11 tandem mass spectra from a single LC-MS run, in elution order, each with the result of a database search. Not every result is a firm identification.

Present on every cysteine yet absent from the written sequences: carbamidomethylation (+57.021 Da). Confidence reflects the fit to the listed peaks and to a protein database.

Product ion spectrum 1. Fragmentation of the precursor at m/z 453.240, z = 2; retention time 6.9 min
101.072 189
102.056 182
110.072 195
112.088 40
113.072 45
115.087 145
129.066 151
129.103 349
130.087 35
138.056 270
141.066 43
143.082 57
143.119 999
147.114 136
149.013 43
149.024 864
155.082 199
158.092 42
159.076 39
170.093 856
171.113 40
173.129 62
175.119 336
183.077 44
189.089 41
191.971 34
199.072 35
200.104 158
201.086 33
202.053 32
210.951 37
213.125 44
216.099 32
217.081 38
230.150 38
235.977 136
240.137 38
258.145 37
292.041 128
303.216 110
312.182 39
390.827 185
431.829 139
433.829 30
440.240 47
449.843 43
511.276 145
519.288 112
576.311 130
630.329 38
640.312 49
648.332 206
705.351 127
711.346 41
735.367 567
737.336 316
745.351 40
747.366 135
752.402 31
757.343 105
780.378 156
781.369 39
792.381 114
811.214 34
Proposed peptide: KEESERK [fair]
Fragment ions:
147.114	y1
303.216	y2
519.288	y4
648.332	y5
258.145	b2
129.103	y1-H2O
130.087	y1-NH3
630.329	y5-H2O
240.137	b2-H2O
230.150	a2
102.056	immonium E
112.088	immonium R-NH3

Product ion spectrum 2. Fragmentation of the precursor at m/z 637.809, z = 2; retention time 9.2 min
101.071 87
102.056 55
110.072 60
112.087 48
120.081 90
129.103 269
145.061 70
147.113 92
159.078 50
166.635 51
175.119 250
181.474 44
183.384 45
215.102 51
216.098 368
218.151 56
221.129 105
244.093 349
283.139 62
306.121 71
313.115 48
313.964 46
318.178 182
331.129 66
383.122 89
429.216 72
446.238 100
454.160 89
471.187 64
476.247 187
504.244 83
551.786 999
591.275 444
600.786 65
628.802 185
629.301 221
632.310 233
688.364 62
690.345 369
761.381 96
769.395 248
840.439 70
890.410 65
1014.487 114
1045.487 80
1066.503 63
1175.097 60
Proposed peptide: unidentified

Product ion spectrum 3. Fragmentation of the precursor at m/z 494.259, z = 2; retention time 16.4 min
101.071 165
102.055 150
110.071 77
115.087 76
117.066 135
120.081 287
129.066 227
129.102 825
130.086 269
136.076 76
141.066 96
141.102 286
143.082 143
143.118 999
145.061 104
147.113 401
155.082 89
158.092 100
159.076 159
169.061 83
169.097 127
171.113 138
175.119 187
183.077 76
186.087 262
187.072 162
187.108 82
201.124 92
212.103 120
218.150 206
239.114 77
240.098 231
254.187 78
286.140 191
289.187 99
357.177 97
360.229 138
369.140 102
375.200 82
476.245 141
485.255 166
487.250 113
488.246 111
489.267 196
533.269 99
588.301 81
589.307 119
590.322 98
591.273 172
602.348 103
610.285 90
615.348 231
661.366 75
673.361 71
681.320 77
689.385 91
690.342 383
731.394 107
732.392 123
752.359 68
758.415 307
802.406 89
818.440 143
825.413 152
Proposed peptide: QQELEAAAK [firm]
PTMs: none
Order not shown by the fragments: E5-A6
Fragment ions:
147.113	y1
218.150	y2
289.187	y3
489.267	y5
602.348	y6
731.394	y7
129.102	y1-H2O
130.086	y1-NH3
201.124	y2-NH3
239.114	b2-H2O
240.098	b2-NH3
369.140	b3-NH3
610.285	b5-H2O
681.320	b6-H2O
752.359	b7-H2O
101.071	a1
485.255	prec-H2O^2+
102.055	immonium E

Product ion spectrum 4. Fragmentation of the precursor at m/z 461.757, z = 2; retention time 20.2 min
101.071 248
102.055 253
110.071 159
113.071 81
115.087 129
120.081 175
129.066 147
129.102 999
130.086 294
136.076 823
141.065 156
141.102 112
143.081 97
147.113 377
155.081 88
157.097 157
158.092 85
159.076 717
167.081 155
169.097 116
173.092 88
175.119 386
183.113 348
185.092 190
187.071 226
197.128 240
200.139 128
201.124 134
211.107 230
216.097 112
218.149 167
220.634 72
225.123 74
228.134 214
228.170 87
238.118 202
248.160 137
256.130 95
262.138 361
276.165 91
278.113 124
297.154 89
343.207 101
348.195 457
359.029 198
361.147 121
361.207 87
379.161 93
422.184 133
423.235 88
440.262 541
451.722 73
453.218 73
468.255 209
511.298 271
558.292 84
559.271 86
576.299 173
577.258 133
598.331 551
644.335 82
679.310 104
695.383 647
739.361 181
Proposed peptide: LNPSAPPAR [good]
PTMs: none
Order not shown by the fragments: L1-N2, P7-A8
Fragment ions:
175.119	y1
343.207	y3
440.262	y4
220.634	y4^2+
511.298	y5
598.331	y6
695.383	y7
348.195	y7^2+
228.134	b2
158.092	y1-NH3
423.235	y4-NH3
211.107	b2-NH3
200.139	a2
238.118	internal-PSA-H2O
256.130	internal-PSA

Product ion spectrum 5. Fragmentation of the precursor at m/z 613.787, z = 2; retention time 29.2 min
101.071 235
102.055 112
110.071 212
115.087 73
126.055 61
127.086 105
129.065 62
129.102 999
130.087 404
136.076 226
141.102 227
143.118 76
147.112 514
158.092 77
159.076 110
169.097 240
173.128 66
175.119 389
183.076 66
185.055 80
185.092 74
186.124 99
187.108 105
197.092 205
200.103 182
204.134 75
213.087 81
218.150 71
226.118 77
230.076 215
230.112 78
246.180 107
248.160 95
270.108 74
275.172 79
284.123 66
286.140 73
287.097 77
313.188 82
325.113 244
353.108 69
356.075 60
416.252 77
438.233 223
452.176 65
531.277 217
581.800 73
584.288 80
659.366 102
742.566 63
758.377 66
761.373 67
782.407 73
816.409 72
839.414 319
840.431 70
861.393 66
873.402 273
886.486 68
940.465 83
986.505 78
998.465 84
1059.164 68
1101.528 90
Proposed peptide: DNGTGGSSIYGAK [firm]
PTMs: none
Order not shown by the fragments: D1-N2, G6-I9
Fragment ions:
147.112	y1
218.150	y2
275.172	y3
438.233	y4
782.407	y8
839.414	y9
940.465	y10
230.076	b2
287.097	b3
129.102	y1-H2O
130.087	y1-NH3
136.076	immonium Y

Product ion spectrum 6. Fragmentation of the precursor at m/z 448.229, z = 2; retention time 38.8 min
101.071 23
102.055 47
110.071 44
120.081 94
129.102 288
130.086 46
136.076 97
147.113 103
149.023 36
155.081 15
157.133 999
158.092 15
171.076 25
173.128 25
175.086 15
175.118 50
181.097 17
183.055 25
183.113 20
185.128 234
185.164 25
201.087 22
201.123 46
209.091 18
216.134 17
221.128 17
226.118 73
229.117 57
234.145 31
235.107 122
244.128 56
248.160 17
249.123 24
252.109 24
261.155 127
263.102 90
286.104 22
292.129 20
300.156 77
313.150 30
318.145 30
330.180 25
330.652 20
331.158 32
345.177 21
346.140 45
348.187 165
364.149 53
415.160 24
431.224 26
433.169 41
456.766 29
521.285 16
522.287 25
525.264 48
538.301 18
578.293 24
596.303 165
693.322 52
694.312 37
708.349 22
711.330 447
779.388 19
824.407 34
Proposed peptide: ALDFTSNK [good]
PTMs: none
Order not shown by the fragments: F4-T5
Fragment ions:
147.113	y1
261.155	y2
348.187	y3
596.303	y5
711.330	y6
824.407	y7
185.128	b2
300.156	b3
129.102	y1-H2O
130.086	y1-NH3
244.128	y2-NH3
330.180	y3-H2O
331.158	y3-NH3
431.224	y4-H2O
578.293	y5-H2O
693.322	y6-H2O
157.133	a2
201.123	internal-LD-CO
221.128	internal-FT-CO
229.117	internal-LD
235.107	internal-DF-CO
249.123	internal-FT
263.102	internal-DF
346.140	internal-DFT-H2O
364.149	internal-DFT
120.081	immonium F

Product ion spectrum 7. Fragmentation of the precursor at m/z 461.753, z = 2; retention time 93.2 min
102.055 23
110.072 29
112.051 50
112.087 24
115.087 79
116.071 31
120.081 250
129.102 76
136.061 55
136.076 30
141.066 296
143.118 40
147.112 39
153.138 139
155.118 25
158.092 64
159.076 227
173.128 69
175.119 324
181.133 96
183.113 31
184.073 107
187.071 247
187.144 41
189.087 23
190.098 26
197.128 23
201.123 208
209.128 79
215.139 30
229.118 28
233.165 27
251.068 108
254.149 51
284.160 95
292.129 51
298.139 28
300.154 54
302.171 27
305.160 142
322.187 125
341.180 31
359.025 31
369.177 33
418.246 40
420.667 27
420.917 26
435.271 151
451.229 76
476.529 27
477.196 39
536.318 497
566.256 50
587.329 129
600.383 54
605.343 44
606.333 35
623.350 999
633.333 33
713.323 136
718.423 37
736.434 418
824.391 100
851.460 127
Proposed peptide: none found

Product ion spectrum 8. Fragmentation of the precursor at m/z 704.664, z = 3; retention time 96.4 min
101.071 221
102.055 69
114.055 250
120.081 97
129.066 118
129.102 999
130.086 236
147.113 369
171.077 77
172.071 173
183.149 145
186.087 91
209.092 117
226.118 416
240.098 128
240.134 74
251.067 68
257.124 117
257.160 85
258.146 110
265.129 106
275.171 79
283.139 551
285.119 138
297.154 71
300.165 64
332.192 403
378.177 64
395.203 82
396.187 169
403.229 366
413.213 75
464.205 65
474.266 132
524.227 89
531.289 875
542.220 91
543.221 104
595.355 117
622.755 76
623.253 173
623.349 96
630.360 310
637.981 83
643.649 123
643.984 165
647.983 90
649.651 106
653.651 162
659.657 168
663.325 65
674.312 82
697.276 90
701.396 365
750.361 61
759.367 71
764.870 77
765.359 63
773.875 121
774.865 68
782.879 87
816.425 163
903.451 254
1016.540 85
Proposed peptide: unknown

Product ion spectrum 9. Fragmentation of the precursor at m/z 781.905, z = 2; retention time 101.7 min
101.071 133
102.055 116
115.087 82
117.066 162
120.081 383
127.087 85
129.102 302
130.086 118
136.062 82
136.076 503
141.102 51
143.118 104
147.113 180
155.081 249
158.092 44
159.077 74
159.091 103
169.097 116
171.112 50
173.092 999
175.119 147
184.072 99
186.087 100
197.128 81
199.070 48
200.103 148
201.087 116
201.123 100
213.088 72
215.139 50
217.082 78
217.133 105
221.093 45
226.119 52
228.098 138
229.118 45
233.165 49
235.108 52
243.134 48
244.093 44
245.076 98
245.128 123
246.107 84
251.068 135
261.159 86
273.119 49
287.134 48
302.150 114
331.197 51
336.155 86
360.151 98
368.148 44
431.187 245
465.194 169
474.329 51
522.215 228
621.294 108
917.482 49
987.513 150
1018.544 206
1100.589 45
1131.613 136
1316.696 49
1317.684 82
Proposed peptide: YGLELGNQILAEDK [fair]
Fragment ions:
147.113	y1
987.513	y9
1100.589	y10
221.093	b2
129.102	y1-H2O
130.086	y1-NH3
101.071	immonium Q
102.055	immonium E
136.076	immonium Y

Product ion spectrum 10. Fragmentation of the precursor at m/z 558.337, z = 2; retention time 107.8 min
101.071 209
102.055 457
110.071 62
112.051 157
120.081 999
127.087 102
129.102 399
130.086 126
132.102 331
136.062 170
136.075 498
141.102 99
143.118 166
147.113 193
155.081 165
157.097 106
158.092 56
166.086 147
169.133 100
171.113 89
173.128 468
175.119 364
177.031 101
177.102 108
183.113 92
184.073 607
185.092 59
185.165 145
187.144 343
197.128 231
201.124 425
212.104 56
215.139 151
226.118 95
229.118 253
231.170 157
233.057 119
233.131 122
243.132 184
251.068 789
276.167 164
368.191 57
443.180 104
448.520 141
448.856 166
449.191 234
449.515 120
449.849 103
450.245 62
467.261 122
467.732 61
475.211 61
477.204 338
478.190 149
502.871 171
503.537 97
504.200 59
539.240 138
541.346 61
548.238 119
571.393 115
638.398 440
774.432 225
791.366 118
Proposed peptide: TVGAGVVSTIVI [tentative]
Fragment ions:
132.102	y1
231.170	y2
201.124	b2
183.113	b2-H2O
368.191	b5-H2O
467.261	b6-H2O
173.128	a2

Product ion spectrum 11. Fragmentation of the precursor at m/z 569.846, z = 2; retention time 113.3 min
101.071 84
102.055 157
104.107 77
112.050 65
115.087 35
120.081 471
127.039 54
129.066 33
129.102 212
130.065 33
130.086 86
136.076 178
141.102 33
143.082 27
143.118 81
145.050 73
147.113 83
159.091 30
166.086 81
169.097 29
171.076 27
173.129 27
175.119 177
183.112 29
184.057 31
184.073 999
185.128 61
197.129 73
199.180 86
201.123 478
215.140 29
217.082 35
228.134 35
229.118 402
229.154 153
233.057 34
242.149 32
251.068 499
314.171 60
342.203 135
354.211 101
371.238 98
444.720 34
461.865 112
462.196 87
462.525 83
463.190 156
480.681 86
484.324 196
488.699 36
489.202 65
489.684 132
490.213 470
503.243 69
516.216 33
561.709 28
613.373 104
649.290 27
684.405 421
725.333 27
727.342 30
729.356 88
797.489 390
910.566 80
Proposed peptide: DLIIAELPVR [firm]
PTMs: none
Order not shown by the fragments: D1-L2, P8-V9
Fragment ions:
175.119	y1
371.238	y3
484.324	y4
613.373	y5
684.405	y6
797.489	y7
910.566	y8
229.118	b2
342.203	b3
354.211	y3-NH3
201.123	a2
314.171	internal-IAE
102.055	immonium E

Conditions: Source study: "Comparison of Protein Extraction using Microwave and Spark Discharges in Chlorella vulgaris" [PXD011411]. The sample derives from Chlorella vulgaris. Recorded for this sample: material: whole cells; treatment: spark discharge; extract: pellet; time: directly processed. The digest was prepared with trypsin. Instrument = Q Exactive; fragmentation = HCD.